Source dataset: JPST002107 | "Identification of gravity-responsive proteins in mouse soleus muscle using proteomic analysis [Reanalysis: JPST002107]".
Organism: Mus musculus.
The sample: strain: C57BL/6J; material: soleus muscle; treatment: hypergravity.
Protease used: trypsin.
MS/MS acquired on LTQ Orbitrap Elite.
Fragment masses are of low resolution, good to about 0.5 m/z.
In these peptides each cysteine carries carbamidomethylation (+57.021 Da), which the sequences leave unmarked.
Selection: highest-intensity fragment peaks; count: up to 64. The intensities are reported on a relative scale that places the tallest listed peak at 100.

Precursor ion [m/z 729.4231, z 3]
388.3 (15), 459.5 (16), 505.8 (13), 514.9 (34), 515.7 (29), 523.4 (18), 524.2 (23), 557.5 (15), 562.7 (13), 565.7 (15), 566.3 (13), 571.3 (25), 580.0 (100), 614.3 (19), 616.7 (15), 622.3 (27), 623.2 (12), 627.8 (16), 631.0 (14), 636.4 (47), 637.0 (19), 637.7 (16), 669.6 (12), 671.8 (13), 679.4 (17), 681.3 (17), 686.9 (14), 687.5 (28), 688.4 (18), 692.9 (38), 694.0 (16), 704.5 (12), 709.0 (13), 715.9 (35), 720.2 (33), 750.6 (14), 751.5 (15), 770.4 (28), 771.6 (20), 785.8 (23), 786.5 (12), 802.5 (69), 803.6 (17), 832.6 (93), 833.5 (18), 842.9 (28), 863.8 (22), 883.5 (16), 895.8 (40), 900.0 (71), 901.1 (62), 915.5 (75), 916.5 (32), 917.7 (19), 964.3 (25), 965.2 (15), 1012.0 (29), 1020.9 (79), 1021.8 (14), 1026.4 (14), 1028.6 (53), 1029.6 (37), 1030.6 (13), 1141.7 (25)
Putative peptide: not identified
Precursor neutral mass: 2185.247 Da